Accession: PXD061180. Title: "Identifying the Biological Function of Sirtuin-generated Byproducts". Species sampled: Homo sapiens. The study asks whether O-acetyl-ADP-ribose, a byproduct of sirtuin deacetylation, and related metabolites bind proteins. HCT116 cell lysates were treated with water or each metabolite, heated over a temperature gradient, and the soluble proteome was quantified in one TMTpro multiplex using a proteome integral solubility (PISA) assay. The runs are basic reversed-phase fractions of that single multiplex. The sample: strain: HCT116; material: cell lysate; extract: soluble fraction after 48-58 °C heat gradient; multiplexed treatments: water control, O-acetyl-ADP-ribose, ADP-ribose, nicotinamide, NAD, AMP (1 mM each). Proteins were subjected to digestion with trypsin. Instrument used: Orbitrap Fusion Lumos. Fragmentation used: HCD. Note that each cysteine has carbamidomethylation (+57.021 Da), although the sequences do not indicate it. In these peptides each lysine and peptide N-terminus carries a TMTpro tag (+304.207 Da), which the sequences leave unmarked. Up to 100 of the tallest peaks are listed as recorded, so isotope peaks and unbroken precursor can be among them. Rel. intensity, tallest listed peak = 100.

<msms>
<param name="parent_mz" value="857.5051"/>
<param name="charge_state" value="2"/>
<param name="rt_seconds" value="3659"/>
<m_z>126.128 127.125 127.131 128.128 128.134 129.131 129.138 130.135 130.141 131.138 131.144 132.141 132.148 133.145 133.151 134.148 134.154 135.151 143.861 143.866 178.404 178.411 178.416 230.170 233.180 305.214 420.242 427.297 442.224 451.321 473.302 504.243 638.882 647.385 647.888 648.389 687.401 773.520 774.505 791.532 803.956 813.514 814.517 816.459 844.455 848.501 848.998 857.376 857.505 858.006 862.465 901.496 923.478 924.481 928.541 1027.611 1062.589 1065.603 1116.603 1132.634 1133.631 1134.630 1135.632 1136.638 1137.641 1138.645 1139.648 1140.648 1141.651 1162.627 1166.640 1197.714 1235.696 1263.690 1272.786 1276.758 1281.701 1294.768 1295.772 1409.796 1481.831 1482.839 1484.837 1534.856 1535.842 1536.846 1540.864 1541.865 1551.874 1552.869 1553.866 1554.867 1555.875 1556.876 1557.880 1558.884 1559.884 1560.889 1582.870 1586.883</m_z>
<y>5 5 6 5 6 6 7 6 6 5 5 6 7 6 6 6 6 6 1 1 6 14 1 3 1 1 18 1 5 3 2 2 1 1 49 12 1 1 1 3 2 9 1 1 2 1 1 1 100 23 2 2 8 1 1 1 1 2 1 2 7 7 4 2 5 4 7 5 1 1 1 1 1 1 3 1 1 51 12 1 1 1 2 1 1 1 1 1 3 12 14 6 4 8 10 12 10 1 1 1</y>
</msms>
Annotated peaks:
| m/z | ion |
|---|---|
| 451.321 | y1 |
| 791.532 | y4 |
| 928.541 | y5 |
| 1027.611 | y6 |
| 1197.714 | y8 |
| 1294.768 | y9 |
| 647.888 | y9++ |
| 420.242 | b1 |
| 687.401 | b4 |
| 923.478 | b6 |
| 1263.690 | b9 |
| 773.520 | y4-H2O |
| 774.505 | y4-NH3 |
| 1276.758 | y9-H2O |
| 638.882 | y9-H2O++ |
| 1235.696 | a9 |
| 848.501 | precursor-H2O++ |
| 857.505 | precursor++ |
| 504.243 | internal PGLVD[+21.9819] |
| 305.214 | intact tag |
| 126.128 | reporter |
| 127.125 | reporter |
| 127.131 | reporter |
| 128.128 | reporter |
| 128.134 | reporter |
| 129.131 | reporter |
| 129.138 | reporter |
| 130.135 | reporter |
| 130.141 | reporter |
| 131.138 | reporter |
| 131.144 | reporter |
| 132.141 | reporter |
| 132.148 | reporter |
| 133.145 | reporter |
| 133.151 | reporter |
| 134.148 | reporter |
| 134.154 | reporter |
| 135.151 | reporter |
| 648.389 | y9++ isotope |
| 848.998 | precursor-H2O++ isotope |
| 858.006 | precursor++ isotope |
| 924.481 | b6 isotope |
| 1295.772 | y9 isotope |
Proposed sequence: DPGLVDQLVK + a sodium ion in place of a proton (+21.982 Da) (site open) [probable, 90%]
Protein: Serine--tRNA ligase, cytoplasmic (SARS1, P49591)